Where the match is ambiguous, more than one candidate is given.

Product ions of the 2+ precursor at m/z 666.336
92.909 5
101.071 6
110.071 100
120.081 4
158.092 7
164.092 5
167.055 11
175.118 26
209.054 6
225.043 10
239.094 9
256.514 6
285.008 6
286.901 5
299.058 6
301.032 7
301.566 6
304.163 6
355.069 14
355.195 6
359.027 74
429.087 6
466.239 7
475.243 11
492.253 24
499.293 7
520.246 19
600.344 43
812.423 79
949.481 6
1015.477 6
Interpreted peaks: 101.071 -> immonium Q | 110.071 -> immonium H | 158.092 -> y(1)-NH3 | 175.118 -> y(1) | 466.239 -> y(8)-H2O++ | 475.243 -> y(8)++ | 492.253 -> a(5) | 499.293 -> y(4) | 520.246 -> b(5) | 600.344 -> y(5) | 812.423 -> y(7) | 949.481 -> y(8)
Best match: [Gln->pyro-Glu]-QTAVHPDTPQVR, highly likely
Modifications: cyclisation to pyroglutamate on the N-terminus; Calculated mass: 1330.6630 Da; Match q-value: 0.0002; Source protein: 50S ribosomal protein L30 (rpmD, A0A0K2GAL7); Order not shown by the fragments: Q1-V4, P6-D7, P9-V11

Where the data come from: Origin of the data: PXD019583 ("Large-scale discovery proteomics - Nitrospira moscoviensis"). Material from Nitrospira moscoviensis was analysed. Sample conditions: run type: fraction series; strain: M-1; genome: NZ_CP011801.1; material: cells; medium: NOB mineral salts medium with nitrite; setting: membrane bioreactor, steady state; extract: soluble protein fraction, high pH reversed-phase fractionated; fraction: high pH fraction 2. Protease for the digest: trypsin. The mass spectrometer was Q Exactive.